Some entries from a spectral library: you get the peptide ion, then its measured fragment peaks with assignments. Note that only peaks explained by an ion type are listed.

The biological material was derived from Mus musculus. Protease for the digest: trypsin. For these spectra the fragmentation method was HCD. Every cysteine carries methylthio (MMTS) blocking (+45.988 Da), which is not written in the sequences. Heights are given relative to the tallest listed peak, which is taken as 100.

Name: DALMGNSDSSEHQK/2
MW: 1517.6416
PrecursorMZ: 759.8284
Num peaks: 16
159.076 9 a2
187.071 35 b2
258.144 7 y2-NH3
272.160 11 a3
300.155 67 b3
412.230 23 y3
601.744 10 y11-NH3²⁺
610.254 28 y11²⁺
715.338 14 y6
830.364 16 y7
917.399 25 y8
1031.435 22 y9
1071.437 21 y10-NH3
1088.459 100 y10
1202.478 11 y11-NH3
1219.500 53 y11
Posterior probability: 0.99

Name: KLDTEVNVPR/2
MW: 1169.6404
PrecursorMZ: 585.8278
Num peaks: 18
175.119 8 y1
217.082 7 DT internal
224.176 4 b2-H2O
242.186 9 b2
255.145 7 y2-NH3
272.172 15 y2
340.186 4 b3-NH3
357.213 13 b3
371.240 4 y3
485.283 12 y4
576.824 16 precursor-H2O²⁺
577.316 31 precursor-NH3²⁺
713.394 14 y6
814.441 40 y7
899.482 7 b8
911.462 4 y8-H2O
929.468 100 y8
1042.552 67 y9
Posterior probability: 0.99